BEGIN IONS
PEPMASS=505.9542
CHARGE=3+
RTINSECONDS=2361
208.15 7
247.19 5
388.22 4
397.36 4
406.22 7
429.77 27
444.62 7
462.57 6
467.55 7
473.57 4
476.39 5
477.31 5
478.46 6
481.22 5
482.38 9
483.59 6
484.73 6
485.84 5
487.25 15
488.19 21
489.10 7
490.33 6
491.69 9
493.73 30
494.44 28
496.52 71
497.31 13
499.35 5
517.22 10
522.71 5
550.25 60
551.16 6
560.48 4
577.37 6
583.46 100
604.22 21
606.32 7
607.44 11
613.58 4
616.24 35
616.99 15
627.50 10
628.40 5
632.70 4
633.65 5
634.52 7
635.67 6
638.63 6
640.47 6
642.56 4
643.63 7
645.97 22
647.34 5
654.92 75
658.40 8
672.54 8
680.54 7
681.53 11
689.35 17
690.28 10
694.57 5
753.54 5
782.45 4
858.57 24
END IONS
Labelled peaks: b2 at 208.15, y7²⁺ at 429.77, y12³⁺ at 482.38, b10²⁺ at 560.48, y10²⁺ at 604.22, b11²⁺ at 616.99, y11-H2O²⁺ at 645.97, y5 at 647.34, y11²⁺ at 654.92, b6 at 658.40, b12-H2O²⁺ at 672.54, b12²⁺ at 681.53, y7 at 858.57
Candidate: AK[+8.0142]TYSVPNHIIEK[+8.0142] (near certain)
Elemental formula: C56[13C]12H110N14[15N]4O20
Backbone bonds with an ion: 8 of 12
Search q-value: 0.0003
Protein: Probable transcriptional regulatory protein NWMN_0638 (NWMN_0638, A6QEX8)
Position in protein: 54-66
Protein's organism: Staphylococcus aureus
Observed mass: 1514.841 Da
Order not shown by the fragments: Y4-V6, P7-N8, H9-I10

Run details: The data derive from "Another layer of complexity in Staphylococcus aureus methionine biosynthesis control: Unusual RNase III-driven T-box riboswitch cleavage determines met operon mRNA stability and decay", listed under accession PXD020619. Species sampled: Staphylococcus aureus subsp. aureus str. Newman. The digestion used trypsin. Frag. method: CID. Fragment tolerance: 0.5 m/z.